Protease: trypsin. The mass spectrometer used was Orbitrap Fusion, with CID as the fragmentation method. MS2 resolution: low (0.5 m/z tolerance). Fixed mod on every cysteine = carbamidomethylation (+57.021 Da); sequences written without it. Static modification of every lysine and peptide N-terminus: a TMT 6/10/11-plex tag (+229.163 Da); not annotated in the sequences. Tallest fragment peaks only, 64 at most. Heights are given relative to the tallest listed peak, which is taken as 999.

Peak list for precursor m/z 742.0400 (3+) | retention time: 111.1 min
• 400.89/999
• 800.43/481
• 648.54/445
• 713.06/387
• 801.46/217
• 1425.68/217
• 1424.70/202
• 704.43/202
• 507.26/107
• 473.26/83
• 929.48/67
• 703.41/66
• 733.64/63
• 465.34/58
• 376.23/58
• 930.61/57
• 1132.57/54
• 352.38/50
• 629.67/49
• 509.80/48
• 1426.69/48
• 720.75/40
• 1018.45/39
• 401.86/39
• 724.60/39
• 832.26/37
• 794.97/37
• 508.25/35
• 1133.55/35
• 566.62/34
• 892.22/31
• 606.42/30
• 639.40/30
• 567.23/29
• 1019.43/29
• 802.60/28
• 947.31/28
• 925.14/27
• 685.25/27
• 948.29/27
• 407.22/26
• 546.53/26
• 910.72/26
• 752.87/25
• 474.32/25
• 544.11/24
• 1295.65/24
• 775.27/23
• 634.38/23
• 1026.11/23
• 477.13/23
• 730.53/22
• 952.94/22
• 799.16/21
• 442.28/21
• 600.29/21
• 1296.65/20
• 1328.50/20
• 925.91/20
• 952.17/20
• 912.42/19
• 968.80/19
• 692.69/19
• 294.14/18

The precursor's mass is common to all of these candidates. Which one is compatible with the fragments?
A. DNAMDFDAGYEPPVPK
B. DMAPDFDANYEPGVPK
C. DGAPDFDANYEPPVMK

Answer: C

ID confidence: very strong
Peak assignments:
* 376.23 = y1
* 400.89 = y5^2
* 473.26 = b3
* 474.32 = b3 M+1
* 507.26 = y2
* 508.25 = y2 M+1
* 509.80 = b8^2
* 606.42 = y3
* 648.54 = b10^2
* 685.25 = b5
* 703.41 = y4
* 713.06 = b11^2
* 800.43 = y5
* 801.46 = y5 M+1
* 929.48 = y6
* 947.31 = b7
* 1018.45 = b8
* 1019.43 = b8 M+1
* 1132.57 = b9
* 1133.55 = b9 M+1
* 1295.65 = b10
* 1296.65 = b10 M+1
* 1424.70 = b11
* 1425.68 = b11 M+1